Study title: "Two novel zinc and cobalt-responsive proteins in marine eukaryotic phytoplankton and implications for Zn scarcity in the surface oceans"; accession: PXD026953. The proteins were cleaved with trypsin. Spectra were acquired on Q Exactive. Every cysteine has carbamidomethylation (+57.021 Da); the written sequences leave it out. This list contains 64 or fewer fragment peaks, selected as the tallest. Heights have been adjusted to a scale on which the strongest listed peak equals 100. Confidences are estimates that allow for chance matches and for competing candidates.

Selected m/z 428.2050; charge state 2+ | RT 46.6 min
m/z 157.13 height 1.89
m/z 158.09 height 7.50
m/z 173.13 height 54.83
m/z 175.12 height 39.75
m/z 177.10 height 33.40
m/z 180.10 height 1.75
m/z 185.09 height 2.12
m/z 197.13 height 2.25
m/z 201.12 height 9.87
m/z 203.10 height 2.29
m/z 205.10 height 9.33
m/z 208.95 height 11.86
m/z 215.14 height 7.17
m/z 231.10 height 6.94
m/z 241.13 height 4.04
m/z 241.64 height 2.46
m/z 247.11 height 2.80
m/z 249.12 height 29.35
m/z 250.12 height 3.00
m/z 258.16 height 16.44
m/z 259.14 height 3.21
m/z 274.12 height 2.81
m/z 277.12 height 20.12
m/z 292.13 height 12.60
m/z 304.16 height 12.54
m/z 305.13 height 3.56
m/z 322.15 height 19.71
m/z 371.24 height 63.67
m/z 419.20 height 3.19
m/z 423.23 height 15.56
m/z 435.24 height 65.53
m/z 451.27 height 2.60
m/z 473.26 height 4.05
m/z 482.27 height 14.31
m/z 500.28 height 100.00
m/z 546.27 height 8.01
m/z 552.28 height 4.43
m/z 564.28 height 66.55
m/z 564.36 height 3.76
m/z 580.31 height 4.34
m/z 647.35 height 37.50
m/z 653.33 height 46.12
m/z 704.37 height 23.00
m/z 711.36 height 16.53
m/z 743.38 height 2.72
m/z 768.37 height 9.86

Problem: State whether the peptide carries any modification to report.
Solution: Yes; oxidation on M6.

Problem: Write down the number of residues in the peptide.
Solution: Peptide length = 7 residues.

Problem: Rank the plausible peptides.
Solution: SGFEIM[+15.9949]R (confident)

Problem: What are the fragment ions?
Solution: y(4)-64 at 500.28; y(4) at 564.28; y(3) at 435.24; y(3)-64 at 371.24; y(1) at 175.12; y(5)-64 at 647.35; y(6)-64 at 704.37; y(2) at 322.15; y(5) at 711.36; y(2)-64 at 258.16; b(3) at 292.13; y(6) at 768.37; y(4)-18 at 546.27; y(1)-17 at 158.09; y(2)-17 at 305.13; prec-18^2+ at 419.20; b(3)-18 at 274.12